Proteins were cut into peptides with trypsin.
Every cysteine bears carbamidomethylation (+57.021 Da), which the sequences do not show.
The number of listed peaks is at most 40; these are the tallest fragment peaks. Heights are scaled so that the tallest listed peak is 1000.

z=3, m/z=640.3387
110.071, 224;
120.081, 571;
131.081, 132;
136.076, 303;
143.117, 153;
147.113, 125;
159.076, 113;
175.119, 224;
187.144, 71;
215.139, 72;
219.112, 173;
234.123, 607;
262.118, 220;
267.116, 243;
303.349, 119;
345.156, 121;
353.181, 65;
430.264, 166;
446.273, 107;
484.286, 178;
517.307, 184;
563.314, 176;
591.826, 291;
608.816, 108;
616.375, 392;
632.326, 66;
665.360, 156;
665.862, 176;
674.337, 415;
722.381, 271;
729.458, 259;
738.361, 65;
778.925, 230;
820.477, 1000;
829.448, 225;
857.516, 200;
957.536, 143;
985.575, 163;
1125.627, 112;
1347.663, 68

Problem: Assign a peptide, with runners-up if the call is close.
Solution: NFTLNFGPAHPAAHGVLR
Match confidence: 99%
Close rivals: none

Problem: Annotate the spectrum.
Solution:
175.119 → y1
820.477 → y8
957.536 → y9
1125.627 → y11
563.314 → y11^2
591.826 → y12^2
665.360 → y13^2
722.381 → y14^2
778.925 → y15^2
829.448 → y16^2
262.118 → b2
738.361 → b14^2
345.156 → b3-18
234.123 → a2
187.144 → int. TL-28
215.139 → int. TL
110.071 → immonium H
120.081 → immonium F
665.862 → y13^2 M+1

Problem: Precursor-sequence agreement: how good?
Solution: With a calculated m/z of 640.3393, the error comes to -1.0 ppm.

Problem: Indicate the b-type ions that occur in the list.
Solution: b2 and b14.